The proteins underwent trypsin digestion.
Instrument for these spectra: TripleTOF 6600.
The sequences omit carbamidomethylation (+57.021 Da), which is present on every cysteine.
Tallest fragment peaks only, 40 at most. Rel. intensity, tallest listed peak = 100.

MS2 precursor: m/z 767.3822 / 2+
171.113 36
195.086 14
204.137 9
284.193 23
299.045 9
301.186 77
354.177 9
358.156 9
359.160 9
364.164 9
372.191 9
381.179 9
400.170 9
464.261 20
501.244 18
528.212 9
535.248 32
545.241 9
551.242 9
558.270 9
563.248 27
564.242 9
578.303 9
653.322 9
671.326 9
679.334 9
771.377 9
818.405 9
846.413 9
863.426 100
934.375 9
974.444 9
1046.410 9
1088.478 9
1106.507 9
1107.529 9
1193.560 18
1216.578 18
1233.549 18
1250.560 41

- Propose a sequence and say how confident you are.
  GLIGSNEPSTNYPGK
Chance of being right: 99%

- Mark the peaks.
  171.11 b2 | 204.14 y2 | 284.19 b3 | 301.19 y3 | 545.24 y10-NH3++ | 563.25 int. PSTNY | 578.30 y5 | 653.32 b7-H2O | 671.33 b7 | 679.33 y6 | 846.41 y8-NH3 | 863.43 y8 | 974.44 y9-H2O | 1106.51 y10 | 1193.56 y11 | 1233.55 y12-NH3 | 1250.56 y12